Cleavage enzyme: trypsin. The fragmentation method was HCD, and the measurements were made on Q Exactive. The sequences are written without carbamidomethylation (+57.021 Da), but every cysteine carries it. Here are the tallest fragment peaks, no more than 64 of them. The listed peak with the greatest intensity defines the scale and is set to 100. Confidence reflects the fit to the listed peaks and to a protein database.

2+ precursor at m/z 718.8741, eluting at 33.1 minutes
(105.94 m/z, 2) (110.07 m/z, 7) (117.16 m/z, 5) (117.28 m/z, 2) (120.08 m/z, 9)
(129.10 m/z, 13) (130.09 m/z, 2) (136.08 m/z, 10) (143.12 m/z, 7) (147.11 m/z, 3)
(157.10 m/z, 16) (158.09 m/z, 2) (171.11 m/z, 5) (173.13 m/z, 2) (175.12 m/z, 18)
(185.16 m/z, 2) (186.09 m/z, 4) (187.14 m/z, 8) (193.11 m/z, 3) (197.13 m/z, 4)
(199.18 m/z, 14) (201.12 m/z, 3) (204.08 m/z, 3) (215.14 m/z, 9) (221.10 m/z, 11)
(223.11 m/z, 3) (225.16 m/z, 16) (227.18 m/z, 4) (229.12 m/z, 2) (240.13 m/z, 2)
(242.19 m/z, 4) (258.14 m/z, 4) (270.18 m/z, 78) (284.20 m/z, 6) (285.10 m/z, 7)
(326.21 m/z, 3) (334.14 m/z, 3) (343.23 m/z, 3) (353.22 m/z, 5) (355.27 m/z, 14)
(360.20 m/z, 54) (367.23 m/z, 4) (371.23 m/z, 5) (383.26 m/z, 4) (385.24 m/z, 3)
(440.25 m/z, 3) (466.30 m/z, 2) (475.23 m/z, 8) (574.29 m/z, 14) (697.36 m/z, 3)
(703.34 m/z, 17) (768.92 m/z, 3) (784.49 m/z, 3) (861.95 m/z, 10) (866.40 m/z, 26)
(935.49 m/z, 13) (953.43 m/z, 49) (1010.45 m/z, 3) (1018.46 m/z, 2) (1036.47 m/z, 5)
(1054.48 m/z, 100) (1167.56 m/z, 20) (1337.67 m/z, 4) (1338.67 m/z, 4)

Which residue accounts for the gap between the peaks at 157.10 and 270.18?
That is a gap of 113.08, so it matches leucine or isoleucine (L/I) (residue mass 113.08).

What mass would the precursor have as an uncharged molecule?
1435.734 Da, obtained as 2 × (m/z − 1.00728).

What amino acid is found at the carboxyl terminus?
R = arginine.

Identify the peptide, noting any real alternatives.
VGLITSYEVDGQR
Probability: 0.99

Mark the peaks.
175.12 is y1+, 360.20 is y3+, 475.23 is y4+, 574.29 is y5+, 703.34 is y6+, 866.40 is y7+, 953.43 is y8+, 1054.48 is y9+, 1167.56 is y10+, 1337.67 is y12+, 157.10 is b2+, 270.18 is b3+, 383.26 is b4+, 158.09 is y1-NH3+, 1036.47 is y9-H2O+, 466.30 is b5-H2O+, 129.10 is a2+, 242.19 is a3+, 355.27 is a4+, 143.12 is int GL-CO, 171.11 is int GL, 186.09 is int GQ, 187.14 is int IT-CO, 197.13 is int IT-H2O, 199.18 is int LI-CO, 201.12 is int EV-CO, 215.14 is int IT, 227.18 is int LI, 229.12 is int EV, 284.20 is int GLI, 385.24 is int GLIT, 136.08 is Imm-Y, 1338.67 is y12+ M+1

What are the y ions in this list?
y1, y3, y4, y5, y6, y7, y8, y9, y10 and y12.

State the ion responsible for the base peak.
The annotation at m/z 1054.48 is y9+, which stands for the last 9 residues (TSYEVDGQR), charge 1+.

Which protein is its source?
Adenylosuccinate synthetase (purA, B5Y8A7, Coprothermobacter proteolyticus), residues 325 to 337.